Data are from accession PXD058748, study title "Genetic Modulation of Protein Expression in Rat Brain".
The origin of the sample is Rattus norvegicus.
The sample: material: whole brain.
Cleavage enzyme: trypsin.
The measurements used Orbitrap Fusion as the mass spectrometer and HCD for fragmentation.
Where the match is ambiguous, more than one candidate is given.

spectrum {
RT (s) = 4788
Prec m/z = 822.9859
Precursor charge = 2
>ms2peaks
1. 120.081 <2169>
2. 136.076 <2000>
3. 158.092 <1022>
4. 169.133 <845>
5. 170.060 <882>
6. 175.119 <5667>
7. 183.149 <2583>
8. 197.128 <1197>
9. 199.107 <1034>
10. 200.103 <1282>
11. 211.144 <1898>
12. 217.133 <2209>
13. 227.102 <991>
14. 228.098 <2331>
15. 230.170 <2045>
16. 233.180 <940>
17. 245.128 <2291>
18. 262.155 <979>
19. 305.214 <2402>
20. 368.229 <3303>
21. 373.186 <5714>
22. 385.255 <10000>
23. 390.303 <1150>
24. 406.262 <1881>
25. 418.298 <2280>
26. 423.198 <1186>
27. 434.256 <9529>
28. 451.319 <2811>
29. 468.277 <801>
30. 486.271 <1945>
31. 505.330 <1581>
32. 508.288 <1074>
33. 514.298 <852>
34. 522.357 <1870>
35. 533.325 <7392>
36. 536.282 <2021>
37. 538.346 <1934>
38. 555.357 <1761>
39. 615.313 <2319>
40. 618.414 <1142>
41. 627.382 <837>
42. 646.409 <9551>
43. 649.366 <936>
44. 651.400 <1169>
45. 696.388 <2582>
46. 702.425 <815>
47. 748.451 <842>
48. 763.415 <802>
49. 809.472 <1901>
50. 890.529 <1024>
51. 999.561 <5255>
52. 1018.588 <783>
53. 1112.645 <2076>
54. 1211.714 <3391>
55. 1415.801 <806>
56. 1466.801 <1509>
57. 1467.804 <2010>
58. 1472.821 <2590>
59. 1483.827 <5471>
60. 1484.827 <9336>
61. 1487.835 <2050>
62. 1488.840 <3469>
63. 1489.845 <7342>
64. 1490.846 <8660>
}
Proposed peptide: (tmtpro)-EVLPFQLEPIR 0.99
Elemental formula: C71[13C]7H126N16[15N]2O20 | Monoisotopic mass: 1643.9571 Da | Bond coverage: 8 of 10 | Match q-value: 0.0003 | From protein: Rabenosyn, RAB effector (Rbsn, D3ZL11) | Taxon: Rattus norvegicus | Residues the ladder does not order: P4-F5, P9-I10
Matched peaks: 120.081 imm F | 158.092 y1-NH3 | 175.119 y1 | 305.214 whole tag | 368.229 y3-NH3 | 373.186 int PFQ | 385.255 y3 | 406.262 a1 | 434.256 b1 | 486.271 int LPFQ | 505.330 a2 | 514.298 y4 | 533.325 b2 | 615.313 int PFQLE | 618.414 a3 | 627.382 y5 | 646.409 b3 | 890.529 b5 | 999.561 y8 | 1018.588 b6 | 1112.645 y9 | 1211.714 y10